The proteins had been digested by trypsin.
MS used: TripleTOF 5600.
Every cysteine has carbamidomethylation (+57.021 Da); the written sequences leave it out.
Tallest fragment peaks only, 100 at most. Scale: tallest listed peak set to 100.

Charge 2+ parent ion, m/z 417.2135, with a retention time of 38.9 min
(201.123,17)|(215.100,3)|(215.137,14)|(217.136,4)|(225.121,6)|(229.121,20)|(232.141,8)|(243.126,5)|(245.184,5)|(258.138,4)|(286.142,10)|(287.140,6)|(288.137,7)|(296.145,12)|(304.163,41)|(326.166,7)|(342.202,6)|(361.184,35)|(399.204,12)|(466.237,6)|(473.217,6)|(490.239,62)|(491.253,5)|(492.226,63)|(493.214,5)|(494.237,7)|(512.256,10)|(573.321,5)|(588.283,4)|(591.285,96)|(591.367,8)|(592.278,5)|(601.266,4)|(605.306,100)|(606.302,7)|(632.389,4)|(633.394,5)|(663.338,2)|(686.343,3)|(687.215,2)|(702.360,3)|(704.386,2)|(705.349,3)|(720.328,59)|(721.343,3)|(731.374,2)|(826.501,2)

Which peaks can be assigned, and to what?
201.123 is a2 | 229.121 is b2 | 232.141 is y2 | 342.202 is b3 | 361.184 is y3 | 492.226 is y4 | 588.283 is y5-NH3 | 605.306 is y5 | 720.328 is y6

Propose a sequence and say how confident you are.
LDIMEGR
Est. probability: 0.98

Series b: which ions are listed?
b2 and b3.

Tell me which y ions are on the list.
y2, y3, y4, y5 and y6.

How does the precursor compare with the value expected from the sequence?
The calculated m/z is 417.2129, so the error is +1.4 ppm.

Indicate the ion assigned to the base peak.
m/z 605.306 represents y5, namely the last 5 residues (IMEGR), charge 1+.